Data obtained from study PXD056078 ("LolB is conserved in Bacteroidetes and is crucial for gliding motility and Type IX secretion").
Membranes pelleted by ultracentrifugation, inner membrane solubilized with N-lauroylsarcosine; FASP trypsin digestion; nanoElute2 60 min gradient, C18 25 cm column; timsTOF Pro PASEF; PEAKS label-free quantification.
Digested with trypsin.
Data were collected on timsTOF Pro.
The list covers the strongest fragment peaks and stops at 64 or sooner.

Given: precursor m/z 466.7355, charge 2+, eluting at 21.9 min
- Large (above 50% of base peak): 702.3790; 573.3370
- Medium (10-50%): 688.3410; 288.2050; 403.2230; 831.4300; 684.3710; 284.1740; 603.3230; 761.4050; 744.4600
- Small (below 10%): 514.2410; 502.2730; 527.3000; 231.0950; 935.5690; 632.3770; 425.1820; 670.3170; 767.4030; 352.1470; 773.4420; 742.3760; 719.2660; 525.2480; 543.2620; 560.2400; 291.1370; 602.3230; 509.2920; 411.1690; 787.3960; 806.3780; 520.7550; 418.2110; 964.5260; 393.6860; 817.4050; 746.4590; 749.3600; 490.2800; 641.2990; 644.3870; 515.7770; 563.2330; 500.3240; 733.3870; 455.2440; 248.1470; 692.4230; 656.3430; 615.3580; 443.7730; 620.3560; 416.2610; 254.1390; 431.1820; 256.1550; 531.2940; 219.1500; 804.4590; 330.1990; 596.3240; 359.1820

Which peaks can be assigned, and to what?
y2 +LR (288.21) | y3 +D (403.22) | y5 +GI (573.34) | y6 +E (702.38) | y7 +E (831.43) | b2 +TE (231.10) | y6-H2O (684.37)

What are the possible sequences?
TEEGIDLR
Certainty: confident, 99%
Competing matches: none